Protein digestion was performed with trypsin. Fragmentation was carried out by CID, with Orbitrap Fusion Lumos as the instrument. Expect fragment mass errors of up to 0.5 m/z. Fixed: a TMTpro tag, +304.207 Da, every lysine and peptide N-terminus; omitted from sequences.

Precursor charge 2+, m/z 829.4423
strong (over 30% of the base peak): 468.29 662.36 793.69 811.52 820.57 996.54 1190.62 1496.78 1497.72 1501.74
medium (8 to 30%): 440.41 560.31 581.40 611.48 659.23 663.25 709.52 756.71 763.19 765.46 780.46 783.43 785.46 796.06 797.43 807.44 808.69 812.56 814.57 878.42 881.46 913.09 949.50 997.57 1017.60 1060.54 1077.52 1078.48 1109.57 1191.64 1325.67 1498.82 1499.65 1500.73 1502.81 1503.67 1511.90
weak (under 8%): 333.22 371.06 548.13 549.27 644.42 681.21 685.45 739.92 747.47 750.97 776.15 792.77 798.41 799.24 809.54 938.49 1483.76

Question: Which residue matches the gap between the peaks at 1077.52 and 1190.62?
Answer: The two peaks differ by 113.10; this matches leucine or isoleucine (L/I), residue mass 113.08.

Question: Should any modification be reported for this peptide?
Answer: No.

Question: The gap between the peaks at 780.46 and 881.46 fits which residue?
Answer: A residue mass of 101.05, that of threonine (T), matches the observed gap of 101.00.

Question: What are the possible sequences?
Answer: YIQATDLSEASR
Reliability: confident, 99%

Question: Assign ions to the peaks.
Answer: 662.36 y(6), 996.54 b(6), 820.57 precursor-H2O(2+), 1190.62 y(11), 468.29 b(1), 1077.52 y(10), 709.52 b(3), 949.50 y(9), 1191.64 y(11) isotope, 581.40 b(2), 1060.54 y(10)-NH3, 663.25 y(6) isotope, 1109.57 b(7), 780.46 b(4), 1325.67 b(9), 997.57 b(6) isotope, 881.46 b(5), 878.42 y(8), 1078.48 y(10) isotope, 333.22 y(3), 644.42 y(6)-H2O, 549.27 y(5), 1483.76 b(11)

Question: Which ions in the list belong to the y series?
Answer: y3, y5, y6, y8, y9, y10 and y11.